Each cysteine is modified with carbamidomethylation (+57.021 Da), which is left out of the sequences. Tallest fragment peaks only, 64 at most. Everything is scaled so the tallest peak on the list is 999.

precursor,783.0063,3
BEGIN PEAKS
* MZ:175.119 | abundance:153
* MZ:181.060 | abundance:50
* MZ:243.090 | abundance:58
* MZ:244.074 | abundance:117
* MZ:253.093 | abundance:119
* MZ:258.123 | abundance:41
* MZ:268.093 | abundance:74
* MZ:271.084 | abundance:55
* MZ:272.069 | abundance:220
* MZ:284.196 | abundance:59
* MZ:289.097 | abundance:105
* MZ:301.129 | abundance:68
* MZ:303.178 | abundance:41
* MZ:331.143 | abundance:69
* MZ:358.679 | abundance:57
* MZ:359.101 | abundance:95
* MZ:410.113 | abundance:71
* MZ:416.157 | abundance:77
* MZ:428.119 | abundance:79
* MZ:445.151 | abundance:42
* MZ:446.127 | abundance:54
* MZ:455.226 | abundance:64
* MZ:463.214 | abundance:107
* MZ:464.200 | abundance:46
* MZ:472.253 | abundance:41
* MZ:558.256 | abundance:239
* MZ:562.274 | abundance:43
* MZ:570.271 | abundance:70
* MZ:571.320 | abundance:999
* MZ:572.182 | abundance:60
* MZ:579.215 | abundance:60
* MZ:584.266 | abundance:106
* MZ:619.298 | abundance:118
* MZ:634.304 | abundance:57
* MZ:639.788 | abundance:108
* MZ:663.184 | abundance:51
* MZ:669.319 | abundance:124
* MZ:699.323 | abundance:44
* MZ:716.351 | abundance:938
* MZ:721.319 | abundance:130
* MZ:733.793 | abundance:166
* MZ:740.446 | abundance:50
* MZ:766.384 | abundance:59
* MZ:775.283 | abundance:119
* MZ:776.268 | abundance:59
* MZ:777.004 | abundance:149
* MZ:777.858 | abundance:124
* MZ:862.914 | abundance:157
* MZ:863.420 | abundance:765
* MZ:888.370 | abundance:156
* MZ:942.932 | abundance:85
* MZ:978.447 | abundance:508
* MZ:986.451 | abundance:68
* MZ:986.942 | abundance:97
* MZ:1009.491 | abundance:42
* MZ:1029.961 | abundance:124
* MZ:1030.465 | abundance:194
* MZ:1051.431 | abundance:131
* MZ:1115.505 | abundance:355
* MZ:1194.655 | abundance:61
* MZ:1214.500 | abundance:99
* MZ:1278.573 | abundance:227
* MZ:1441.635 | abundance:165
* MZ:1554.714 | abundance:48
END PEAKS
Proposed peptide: QCSSCGLLYYHDFPGVCAGR, probability 0.99
Mods: only the fixed ones
Precursor mass error: -0.4 ppm
Intensity explained: 72%
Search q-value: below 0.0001
Protein match: Uncharacterized protein (FRAAL4205, Q0RI25)
Position in protein: 81-100
Organism: Frankia alni
Order not fixed by the main ion series: Q1-C2, G6-L7, V16-C17, A18-G19
Fragment annotation:
175.119 → y1
253.093 → internal HD
271.084 → b2-H2O
272.069 → b2-NH3
284.196 → internal GLL
289.097 → b2
301.129 → internal YH
303.178 → y3
331.143 → internal CGL
358.679 → y7^2
359.101 → b3-NH3
416.157 → internal YHD
445.151 → b4-H2O
558.256 → y10^2
562.274 → y5
619.298 → y6
639.788 → y11^2
663.184 → b6-NH3
699.323 → y7-NH3
716.351 → y7
721.319 → y12^2
733.793 → b12-H2O^2
775.283 → b7-H2O
776.268 → b7-NH3
777.004 → precursor-H2O^3
777.858 → y13^2
862.914 → y15^2
863.420 → y8
888.370 → b8-H2O
942.932 → y16^2
978.447 → y9
986.451 → y17^2
1029.961 → y18^2
1030.465 → y18^2 iso1
1051.431 → b9-H2O
1115.505 → y10
1214.500 → b10-H2O
1278.573 → y11
1441.635 → y12
1554.714 → y13

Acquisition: organism=Frankia alni ACN14a. Sample conditions: strain: ACN14a. enzyme=trypsin. Instrument used: Q Exactive.